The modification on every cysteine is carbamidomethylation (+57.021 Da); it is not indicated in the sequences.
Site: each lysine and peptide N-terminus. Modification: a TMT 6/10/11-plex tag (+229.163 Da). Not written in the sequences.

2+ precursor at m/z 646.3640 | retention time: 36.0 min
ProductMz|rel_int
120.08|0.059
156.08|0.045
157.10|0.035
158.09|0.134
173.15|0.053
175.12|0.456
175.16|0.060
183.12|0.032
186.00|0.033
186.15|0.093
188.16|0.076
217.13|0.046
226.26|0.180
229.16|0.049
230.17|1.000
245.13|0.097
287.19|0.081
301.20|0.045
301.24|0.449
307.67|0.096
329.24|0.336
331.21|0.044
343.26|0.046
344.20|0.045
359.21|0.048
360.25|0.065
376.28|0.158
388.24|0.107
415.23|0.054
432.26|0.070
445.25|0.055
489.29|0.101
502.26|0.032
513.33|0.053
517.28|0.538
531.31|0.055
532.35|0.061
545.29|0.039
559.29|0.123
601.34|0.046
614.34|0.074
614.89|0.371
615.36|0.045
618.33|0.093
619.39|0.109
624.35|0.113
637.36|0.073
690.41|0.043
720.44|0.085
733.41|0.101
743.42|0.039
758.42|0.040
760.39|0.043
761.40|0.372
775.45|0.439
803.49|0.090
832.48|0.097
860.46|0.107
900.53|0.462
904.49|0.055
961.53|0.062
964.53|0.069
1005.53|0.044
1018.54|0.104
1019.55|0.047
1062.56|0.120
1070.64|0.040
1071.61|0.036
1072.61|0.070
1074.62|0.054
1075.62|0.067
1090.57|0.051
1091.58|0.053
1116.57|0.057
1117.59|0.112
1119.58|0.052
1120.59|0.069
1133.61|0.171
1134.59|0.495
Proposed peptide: GTEPFVTGVR - very strong
Modifications: only the fixed ones; Elemental formula: C55[13C]4H95N14[15N]O17; Monoisotopic mass: 1290.7135 Da; Matched intensity: 45%; Bonds covered: 9 of 9; Protein: Protein transport protein Sec24C (SEC24C, P53992); Residues: 341-350; Taxon: Homo sapiens; Order not shown by the fragments: none
Annotated peaks: Imm-F at 120.08, y1-NH3 at 158.09, y1 at 175.12, whole tag at 230.17, b1 at 287.19, y3 at 331.21, internal-PFV at 344.20, a2 at 360.25, b2 at 388.24, y4-NH3 at 415.23, y4 at 432.26, a3 at 489.29, internal-PFVTG at 502.26, b3 at 517.28, b4 at 614.34, precursor-H2O++ at 637.36, a5 at 733.41, y7-NH3 at 758.42, b5 at 761.40, y7 at 775.45, a6 at 832.48, b6 at 860.46, y8 at 904.49, b7 at 961.53, y9 at 1005.53, b8 at 1018.54, b9 at 1117.59

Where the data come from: Sample origin: Homo sapiens. The sample: strain: SaOS-2; material: osteosarcoma cells; tmt mix: MST4 overexpression and empty vector control, three replicates each. Proteins were proteolysed with trypsin. Fragmentation was carried out by HCD, with Orbitrap Fusion as the instrument.